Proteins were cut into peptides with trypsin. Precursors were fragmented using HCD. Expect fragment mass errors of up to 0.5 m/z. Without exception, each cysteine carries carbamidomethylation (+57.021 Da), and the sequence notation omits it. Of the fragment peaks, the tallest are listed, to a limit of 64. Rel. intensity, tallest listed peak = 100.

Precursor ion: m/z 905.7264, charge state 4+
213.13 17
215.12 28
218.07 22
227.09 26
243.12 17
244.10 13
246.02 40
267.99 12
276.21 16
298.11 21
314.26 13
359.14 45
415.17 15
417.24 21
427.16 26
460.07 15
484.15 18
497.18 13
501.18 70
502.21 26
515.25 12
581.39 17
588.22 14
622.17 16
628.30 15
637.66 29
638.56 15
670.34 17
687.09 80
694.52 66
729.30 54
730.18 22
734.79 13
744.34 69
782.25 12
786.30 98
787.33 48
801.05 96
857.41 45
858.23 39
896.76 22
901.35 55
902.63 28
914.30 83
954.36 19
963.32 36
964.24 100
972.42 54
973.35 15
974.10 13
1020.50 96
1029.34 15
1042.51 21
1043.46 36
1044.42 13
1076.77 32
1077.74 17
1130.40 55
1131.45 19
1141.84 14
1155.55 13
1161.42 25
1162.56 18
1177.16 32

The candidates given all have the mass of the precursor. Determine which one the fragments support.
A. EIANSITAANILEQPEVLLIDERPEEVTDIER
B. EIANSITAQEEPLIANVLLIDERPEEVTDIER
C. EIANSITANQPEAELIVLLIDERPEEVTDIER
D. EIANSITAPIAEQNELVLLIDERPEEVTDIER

Answer: C

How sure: near certain, 99%
What each peak is:
  417.24 y3
  687.09 y11++
  744.34 y12++
  801.05 y13++
  857.41 y14++
  963.32 y16++
  1020.50 y17++
  1076.77 y18++
  243.12 b2
  314.26 b3
  515.25 b5
  628.30 b6
  729.30 b7
  1042.51 b10
  497.18 b5-H2O
  215.12 a2
  914.30 b9 or y15++
  954.36 b18++ or y16-H2O++
  901.35 precursor-H2O++++
  730.18 b7 isotope